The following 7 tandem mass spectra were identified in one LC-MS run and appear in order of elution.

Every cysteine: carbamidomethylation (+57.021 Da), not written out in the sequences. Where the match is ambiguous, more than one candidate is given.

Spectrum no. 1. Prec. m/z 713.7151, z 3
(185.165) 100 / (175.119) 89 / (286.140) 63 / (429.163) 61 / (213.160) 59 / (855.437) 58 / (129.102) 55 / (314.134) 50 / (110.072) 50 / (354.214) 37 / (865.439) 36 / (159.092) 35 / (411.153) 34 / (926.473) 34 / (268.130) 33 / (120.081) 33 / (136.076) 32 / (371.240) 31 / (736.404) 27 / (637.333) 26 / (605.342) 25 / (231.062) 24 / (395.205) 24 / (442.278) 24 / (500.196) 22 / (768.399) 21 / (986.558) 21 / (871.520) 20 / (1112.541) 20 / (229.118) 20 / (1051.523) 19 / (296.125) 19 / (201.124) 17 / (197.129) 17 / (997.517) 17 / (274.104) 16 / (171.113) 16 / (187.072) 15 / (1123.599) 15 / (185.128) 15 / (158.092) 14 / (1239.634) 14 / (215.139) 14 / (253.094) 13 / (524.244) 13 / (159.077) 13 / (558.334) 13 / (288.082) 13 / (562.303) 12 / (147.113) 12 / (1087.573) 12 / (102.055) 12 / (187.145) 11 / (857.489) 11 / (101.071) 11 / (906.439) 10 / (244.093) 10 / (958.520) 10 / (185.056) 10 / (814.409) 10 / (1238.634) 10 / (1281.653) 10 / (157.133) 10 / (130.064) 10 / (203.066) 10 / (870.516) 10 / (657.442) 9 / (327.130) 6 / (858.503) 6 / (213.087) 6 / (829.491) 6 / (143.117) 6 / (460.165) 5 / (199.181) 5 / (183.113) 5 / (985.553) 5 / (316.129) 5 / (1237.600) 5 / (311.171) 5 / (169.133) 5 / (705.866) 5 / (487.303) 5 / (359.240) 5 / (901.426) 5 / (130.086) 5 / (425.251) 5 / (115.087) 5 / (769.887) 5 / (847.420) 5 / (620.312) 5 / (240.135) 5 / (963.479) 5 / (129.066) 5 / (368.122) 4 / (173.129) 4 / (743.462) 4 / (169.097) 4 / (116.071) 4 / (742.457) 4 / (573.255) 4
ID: IGDLLAFQGHEEGDLAGLKR - fairly high
Calculated mass: 2138.1120 Da
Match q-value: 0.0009
What each peak is:
101.071	imm Q
102.055	imm E
110.072	imm H
120.081	imm F
143.117	a2
158.092	y1-NH3
171.113	b2
175.119	y1
268.130	b3-H2O
286.140	b3
657.442	y6
769.887	y14-H2O++
814.409	y15++
829.491	y8
958.520	y9
1087.573	y10
1281.653	y12
Another precursor seems to contribute: DDGSWEVIEGYR (2+), giving b2 231.062, b3 288.082, y3 395.205, y4 524.244, y5 637.333, y6 736.404, y7 865.439, y8 1051.523

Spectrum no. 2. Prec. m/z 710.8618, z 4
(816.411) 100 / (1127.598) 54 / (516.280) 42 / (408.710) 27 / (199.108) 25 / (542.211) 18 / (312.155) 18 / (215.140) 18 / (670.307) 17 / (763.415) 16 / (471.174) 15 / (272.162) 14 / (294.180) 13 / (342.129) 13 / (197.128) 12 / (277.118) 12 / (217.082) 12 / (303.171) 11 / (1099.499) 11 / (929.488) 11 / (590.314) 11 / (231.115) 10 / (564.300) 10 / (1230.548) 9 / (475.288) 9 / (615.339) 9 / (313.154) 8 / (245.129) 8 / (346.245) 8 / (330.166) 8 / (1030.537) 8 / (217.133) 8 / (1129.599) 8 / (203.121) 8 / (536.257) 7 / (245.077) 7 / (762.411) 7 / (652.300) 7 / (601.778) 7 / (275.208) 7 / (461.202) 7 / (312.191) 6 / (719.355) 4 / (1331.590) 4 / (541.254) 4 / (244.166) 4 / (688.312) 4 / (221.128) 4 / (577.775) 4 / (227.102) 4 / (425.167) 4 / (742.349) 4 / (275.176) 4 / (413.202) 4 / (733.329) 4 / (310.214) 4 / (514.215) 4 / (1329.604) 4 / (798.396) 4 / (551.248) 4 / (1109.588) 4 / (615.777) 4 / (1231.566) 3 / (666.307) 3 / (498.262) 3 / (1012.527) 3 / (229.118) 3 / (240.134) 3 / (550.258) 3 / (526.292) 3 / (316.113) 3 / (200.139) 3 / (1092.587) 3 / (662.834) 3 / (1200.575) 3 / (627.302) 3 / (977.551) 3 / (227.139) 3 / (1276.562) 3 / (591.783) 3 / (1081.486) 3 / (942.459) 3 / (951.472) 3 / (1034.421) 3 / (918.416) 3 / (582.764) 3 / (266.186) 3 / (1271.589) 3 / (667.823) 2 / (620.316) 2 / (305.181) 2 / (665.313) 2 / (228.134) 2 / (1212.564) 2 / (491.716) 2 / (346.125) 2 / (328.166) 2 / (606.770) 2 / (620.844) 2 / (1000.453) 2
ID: VATPVDWKDGDSVMVLPTIPEDEAKK - high
Calculated mass: 2839.4314 Da
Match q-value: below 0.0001
What each peak is:
244.166	a3
272.162	b3
275.208	y2
294.180	int. LPT-H2O
310.214	int. VLP
312.155	int. PVD
312.191	int. LPT
316.113	int. DEA
342.129	int. PED
346.245	y3
408.710	y7++
413.202	int. TPVD
471.174	int. PEDE
475.288	y4
542.211	int. PEDEA
564.300	y10++
590.314	y5
620.844	y11++
627.302	b12-H2O++
670.307	int. PEDEAK
719.355	y6
742.349	b14-H2O++
798.396	y7-H2O
816.411	y7
929.488	y8
1030.537	y9
1109.588	y10-H2O
1127.598	y10
1271.589	b12

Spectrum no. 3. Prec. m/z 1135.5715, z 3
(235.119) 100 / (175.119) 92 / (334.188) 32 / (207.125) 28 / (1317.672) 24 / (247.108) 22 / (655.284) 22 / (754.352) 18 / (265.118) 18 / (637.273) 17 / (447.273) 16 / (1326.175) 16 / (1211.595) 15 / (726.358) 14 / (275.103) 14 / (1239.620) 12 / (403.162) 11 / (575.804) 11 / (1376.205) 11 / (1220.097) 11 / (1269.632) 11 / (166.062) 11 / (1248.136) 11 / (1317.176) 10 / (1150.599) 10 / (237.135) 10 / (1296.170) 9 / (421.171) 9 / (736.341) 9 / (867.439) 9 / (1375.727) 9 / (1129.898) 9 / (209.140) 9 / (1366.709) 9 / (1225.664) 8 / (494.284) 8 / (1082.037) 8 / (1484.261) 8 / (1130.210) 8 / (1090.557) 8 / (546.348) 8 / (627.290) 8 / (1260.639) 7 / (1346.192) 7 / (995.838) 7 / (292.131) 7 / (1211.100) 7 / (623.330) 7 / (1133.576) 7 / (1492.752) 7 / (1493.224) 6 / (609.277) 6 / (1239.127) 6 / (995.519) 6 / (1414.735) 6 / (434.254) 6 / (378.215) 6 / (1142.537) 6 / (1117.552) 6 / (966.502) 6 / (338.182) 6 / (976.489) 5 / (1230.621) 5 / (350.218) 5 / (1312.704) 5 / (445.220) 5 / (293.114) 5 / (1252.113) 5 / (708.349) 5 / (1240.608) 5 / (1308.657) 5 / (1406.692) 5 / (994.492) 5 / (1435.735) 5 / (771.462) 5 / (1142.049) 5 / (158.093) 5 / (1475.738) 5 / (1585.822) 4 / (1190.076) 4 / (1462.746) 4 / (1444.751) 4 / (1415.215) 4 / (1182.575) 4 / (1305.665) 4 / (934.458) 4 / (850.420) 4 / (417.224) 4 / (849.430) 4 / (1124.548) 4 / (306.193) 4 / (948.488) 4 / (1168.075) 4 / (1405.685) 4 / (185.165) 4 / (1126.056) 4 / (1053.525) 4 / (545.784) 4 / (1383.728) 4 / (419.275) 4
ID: EYQPHVIVSTAGPNPFSTLTDRELEEYRR - high
Calculated mass: 3403.6797 Da
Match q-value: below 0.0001
What each peak is:
158.093	y1-NH3
175.119	y1
207.125	int. PH-CO
209.140	int. HV-CO
235.119	int. PH
237.135	int. HV
265.118	a2
275.103	b2-H2O
292.131	int. YQ
293.114	b2
334.188	int. PHV
350.218	int. HVI
403.162	b3-H2O
421.171	b3
447.273	int. PHVI
494.284	y3
575.804	y8++
623.330	y4
627.290	a5
637.273	b5-H2O
655.284	b5
726.358	a6
736.341	b6-H2O
754.352	b6
849.430	b7-H2O
850.420	b7-NH3
867.439	b7
948.488	b8-H2O
966.502	b8
976.489	y7-H2O
994.492	y7
995.519	y26+++
1053.525	b9
1082.037	y18-NH3++
1090.557	y18++
1117.552	y19-NH3++
1126.056	y19++
1129.898	p-NH3+++
1133.576	y8-NH3
1150.599	y8
1168.075	y20-NH3++
1211.100	y21-H2O++
1211.595	y21-NH3++
1220.097	y21++
1260.639	y22-H2O++
1269.632	y22++
1317.176	y23-H2O++
1317.672	y23-NH3++
1326.175	y23++
1366.709	y24-H2O++
1375.727	y24++
1435.735	y25-NH3++
1462.746	y11-NH3
1475.738	b14-H2O
1484.261	y26-NH3++
1492.752	y26++

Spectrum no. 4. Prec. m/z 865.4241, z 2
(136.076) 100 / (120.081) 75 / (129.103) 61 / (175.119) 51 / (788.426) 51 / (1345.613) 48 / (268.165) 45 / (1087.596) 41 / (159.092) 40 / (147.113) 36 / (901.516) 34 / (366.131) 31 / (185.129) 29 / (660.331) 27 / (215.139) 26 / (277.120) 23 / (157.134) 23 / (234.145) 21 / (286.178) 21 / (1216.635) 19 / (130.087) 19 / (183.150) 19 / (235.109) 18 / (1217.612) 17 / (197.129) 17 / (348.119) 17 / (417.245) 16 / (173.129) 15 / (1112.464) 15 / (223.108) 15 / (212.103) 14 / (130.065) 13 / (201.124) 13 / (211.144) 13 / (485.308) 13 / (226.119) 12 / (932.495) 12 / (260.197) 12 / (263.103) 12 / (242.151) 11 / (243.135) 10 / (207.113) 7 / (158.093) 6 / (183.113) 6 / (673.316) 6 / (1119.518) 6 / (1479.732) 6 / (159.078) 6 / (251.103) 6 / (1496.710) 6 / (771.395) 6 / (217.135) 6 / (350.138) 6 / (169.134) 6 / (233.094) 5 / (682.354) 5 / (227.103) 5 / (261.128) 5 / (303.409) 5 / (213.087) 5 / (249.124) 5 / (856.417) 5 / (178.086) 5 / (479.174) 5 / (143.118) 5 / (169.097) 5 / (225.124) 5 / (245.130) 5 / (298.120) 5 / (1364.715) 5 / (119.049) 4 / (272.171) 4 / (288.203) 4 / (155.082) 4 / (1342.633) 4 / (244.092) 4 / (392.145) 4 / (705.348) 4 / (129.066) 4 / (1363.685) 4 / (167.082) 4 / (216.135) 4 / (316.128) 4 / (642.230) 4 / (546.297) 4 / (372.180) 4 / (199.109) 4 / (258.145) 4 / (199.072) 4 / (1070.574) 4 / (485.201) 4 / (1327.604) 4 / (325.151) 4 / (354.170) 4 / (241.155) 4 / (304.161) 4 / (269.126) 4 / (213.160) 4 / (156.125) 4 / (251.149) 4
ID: YSDFEWLKNELER as its M+1 isotope - fairly high
Calculated mass: 1727.8155 Da
What each peak is:
120.081	imm F
136.076	imm Y
158.093	y1-NH3
159.092	imm W
175.119	y1
215.139	int. EL-CO
223.108	a2
225.124	int. EL-H2O
233.094	b2-H2O
235.109	int. DF-CO
243.135	int. EL
244.092	int. NE
249.124	int. FE-CO
251.103	b2
263.103	int. DF
277.120	int. FE
298.120	int. EW-H2O
304.161	y2
316.128	int. EW
348.119	b3-H2O
366.131	b3
372.180	int. ELE
392.145	int. DFE
417.245	y3
479.174	int. SDFE
546.297	y4
642.230	b5
660.331	y5
682.354	y10++
771.395	y6-NH3
788.426	y6
856.417	p-NH3++
901.516	y7
1070.574	y8-NH3
1087.596	y8
1216.635	y9
1363.685	y10

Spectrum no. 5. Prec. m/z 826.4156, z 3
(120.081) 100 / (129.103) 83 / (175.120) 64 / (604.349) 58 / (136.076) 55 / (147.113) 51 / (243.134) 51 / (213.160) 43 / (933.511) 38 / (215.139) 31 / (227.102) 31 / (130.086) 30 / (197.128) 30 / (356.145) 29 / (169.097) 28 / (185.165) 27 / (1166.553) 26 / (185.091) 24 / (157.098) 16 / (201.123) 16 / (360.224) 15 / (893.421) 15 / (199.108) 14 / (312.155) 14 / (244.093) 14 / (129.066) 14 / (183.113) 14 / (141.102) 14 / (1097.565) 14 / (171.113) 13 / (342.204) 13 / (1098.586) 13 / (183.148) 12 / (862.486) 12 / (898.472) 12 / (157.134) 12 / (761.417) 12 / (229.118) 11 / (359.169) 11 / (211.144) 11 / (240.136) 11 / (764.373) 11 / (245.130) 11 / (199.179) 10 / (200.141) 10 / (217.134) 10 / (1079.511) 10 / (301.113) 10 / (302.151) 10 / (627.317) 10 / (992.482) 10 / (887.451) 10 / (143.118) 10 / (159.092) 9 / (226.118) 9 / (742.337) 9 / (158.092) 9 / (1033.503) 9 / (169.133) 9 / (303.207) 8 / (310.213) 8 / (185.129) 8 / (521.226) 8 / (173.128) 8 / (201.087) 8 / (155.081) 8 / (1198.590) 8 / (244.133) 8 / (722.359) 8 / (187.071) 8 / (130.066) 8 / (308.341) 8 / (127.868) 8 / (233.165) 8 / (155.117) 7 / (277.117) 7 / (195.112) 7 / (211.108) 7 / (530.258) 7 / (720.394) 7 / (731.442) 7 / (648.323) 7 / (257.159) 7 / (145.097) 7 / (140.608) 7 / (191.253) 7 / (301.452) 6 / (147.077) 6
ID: LEVGMVGVNEGLISSVECPFGGVK - high
Calculated mass: 2476.2342 Da
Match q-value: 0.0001
What each peak is:
120.081	imm F
129.103	y1-H2O
130.086	y1-NH3
147.113	y1
215.139	a2
243.134	b2
301.113	int. NEG
302.151	int. PFG
303.207	y3
342.204	b3
359.169	int. PFGG
360.224	y4
530.258	b5
604.349	y6
764.373	y7
887.451	y17-H2O++
893.421	y8
992.482	y9
1079.511	y10
1166.553	y11
1198.590	b12

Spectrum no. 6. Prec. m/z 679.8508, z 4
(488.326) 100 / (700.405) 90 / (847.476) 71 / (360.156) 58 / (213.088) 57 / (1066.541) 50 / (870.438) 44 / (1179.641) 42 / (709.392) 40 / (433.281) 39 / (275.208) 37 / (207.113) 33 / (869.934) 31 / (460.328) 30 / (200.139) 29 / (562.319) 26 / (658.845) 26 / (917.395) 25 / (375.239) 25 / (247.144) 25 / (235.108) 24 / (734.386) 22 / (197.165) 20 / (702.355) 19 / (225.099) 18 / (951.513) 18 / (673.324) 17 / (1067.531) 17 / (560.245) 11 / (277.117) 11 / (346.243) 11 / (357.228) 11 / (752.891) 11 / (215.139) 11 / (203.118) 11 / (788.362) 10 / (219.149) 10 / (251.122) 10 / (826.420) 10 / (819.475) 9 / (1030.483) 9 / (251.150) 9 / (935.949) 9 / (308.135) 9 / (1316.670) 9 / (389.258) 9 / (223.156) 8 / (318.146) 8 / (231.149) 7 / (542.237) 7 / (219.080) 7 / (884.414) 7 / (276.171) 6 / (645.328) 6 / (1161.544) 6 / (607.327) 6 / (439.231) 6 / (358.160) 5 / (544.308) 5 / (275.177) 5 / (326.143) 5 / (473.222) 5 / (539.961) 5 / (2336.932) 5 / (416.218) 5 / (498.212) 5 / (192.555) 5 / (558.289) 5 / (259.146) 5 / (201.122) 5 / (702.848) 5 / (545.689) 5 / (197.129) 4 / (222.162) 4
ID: KFVIPDFMSFTSHIDELFESAKK - high
Calculated mass: 2715.3618 Da
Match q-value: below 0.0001
What each peak is:
200.139	int. AK
207.113	int. SF-CO
213.088	int. PD
219.080	int. MS
219.149	int. FV-CO
223.156	int. HI-CO
225.099	int. SH
235.108	int. SF
247.144	int. FV
251.150	int. HI
259.146	b2-NH3
275.208	y2
276.171	b2
277.117	int. FE
308.135	int. TSH-H2O
326.143	int. TSH
346.243	y3
357.228	b3-H2O
358.160	int. IDE
360.156	int. PDF
375.239	b3
433.281	y4
439.231	int. TSHI
460.328	a4
488.326	b4
544.308	y5-H2O
562.319	y5
658.845	y11++
700.405	b6
702.355	y12++
709.392	y6
752.891	y13++
819.475	a7
826.420	y14++
847.476	b7
869.934	y15++
870.438	y15++ isotope
951.513	y8
1066.541	y9
1179.641	y10
1316.670	y11

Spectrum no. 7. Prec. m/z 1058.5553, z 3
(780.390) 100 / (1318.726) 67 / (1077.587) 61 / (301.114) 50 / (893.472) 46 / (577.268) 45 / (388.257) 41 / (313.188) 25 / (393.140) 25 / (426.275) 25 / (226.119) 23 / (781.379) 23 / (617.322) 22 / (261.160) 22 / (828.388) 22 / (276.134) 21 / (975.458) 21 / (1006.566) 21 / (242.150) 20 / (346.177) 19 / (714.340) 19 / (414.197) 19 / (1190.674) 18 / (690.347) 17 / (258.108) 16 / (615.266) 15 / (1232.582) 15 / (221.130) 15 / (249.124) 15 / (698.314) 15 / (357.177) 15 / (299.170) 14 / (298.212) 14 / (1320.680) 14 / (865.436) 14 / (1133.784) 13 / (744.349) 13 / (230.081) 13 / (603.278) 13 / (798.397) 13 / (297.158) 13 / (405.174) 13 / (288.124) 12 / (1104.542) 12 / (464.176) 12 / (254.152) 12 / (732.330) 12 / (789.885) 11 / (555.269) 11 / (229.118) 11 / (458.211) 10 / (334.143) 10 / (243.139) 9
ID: NKDQEVNFQEYVTFLGALALIYNDALKG - fairly high
Calculated mass: 3172.6081 Da
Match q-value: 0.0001
What each peak is:
221.130	int. TF-CO
226.119	b2-NH3
229.118	int. EV
242.150	int. LGA
243.139	y5-H2O++
249.124	int. TF
258.108	int. QE
261.160	int. FL
276.134	int. FQ
298.212	int. LAL
301.114	int. NDA
313.188	int. GALA
357.177	int. QEV
388.257	y4
393.140	int. YND
405.174	int. FQE
414.197	int. NDAL
464.176	int. YNDA
615.266	b5
617.322	y6
698.314	b11++
714.340	b6
780.390	y7
828.388	b7
893.472	y8
975.458	b8
1006.566	y9
1077.587	y10
1190.674	y11
1318.726	y13

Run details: The biological source of the sample is Felis catus. Recorded for this sample: material: brain tissue; health: healthy. The sample was digested using trypsin. Instrument: Q Exactive HF, HCD.